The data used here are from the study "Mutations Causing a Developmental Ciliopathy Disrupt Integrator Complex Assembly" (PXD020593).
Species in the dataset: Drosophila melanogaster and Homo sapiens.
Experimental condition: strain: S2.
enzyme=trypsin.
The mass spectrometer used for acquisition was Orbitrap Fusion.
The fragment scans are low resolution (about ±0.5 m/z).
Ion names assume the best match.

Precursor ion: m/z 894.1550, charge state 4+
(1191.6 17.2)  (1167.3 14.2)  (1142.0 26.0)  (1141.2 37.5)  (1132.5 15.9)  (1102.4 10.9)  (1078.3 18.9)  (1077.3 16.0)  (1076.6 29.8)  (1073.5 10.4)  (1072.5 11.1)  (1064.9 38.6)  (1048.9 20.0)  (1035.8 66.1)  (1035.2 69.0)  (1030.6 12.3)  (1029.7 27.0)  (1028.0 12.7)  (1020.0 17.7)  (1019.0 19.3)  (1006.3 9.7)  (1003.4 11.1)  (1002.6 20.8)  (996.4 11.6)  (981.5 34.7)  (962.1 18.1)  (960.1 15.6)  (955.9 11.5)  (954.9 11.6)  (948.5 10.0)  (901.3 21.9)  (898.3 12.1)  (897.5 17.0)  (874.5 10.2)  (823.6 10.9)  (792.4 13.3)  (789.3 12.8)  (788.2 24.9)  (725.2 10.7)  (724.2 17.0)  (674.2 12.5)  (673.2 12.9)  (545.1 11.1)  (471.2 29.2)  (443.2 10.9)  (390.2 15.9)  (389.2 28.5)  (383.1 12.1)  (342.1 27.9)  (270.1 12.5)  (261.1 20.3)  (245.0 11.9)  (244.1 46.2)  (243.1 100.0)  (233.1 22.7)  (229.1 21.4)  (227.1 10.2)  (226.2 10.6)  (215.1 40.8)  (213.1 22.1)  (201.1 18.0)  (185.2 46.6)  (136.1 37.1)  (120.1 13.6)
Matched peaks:
- y2, 244.1
- y5, 673.2
- y6, 788.2
- y7, 901.3
- y14++, 897.5
- y15++, 962.1
- y16++, 1019.0
- y17++, 1076.6
- y18++, 1141.2
- y25+++, 1035.2
- b2, 243.1
- b3, 342.1
- b4, 471.2
- a2, 215.1
- a4, 443.2
- Imm-F, 120.1
- Imm-Y, 136.1
- y6 13C, 789.3
Top hit: IEVEPYQGYDVEDNEFRPYEAELDEYHPK [almost certain, 99%]
Modified residues: none; Calculated mass: 3572.5896 Da; Source protein: Protein split ends (spen, Q8SX83); Neutral mass: 3572.591 Da; Residues whose order the peaks leave open: I1-E2, P5-V11, F16-E22, E25-H27, P28-K29